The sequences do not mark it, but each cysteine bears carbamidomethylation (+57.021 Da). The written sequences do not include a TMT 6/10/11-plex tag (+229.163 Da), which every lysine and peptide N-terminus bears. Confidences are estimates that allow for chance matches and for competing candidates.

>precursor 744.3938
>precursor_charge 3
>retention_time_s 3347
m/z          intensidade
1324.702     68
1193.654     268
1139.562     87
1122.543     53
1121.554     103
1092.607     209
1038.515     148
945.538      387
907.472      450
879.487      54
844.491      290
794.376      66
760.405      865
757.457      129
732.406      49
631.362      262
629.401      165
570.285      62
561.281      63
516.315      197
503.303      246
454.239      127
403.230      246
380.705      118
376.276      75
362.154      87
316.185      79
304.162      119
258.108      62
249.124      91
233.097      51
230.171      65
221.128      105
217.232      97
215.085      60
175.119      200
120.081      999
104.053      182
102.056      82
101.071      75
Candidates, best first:
1) SSVQEFMTFTSQLIVER [near certain, 99%]
Molecular formula: C96[13C]4H160N23[15N]O31S
Calculated mass: 2230.1507 Da
Matched intensity: 88%
Bond coverage: 14 of 16
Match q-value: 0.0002
Protein: Synaptobrevin homolog YKT6 (Ykt6, Q5EGY4)
Interpreted peaks:
| m/z | ion |
|---|---|
| 101.07 | imm Q |
| 102.06 | imm E |
| 104.05 | imm M |
| 120.08 | imm F |
| 175.12 | y1+ |
| 215.09 | int(MT-H2O) |
| 221.13 | int(TF-CO) |
| 230.17 | whole tag |
| 233.10 | int(MT) |
| 249.12 | int(TF) |
| 258.11 | int(QE) |
| 304.16 | y2+ |
| 403.23 | y3+ |
| 503.30 | b3+ |
| 516.32 | y4+ |
| 629.40 | y5+ |
| 631.36 | b4+ |
| 732.41 | a5+ |
| 757.46 | y6+ |
| 760.41 | b5+ |
| 844.49 | y7+ |
| 907.47 | b6+ |
| 945.54 | y8+ |
| 1038.52 | b7+ |
| 1092.61 | y9+ |
| 1121.55 | b8-H2O+ |
| 1122.54 | b8-NH3+ |
| 1139.56 | b8+ |
| 1193.65 | y10+ |
| 1324.70 | y11+ |

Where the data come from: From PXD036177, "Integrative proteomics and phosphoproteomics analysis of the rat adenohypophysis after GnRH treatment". Species of origin: Rattus norvegicus. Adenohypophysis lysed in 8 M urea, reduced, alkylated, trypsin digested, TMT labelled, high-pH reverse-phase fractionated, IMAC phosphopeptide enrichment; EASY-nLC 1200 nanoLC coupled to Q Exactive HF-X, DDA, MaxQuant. Experimental condition: material: adenohypophysis; multiplexed conditions: negative control and GnRH (gonadorelin) treated. enzyme=trypsin. Tandem mass spectra were obtained by HCD.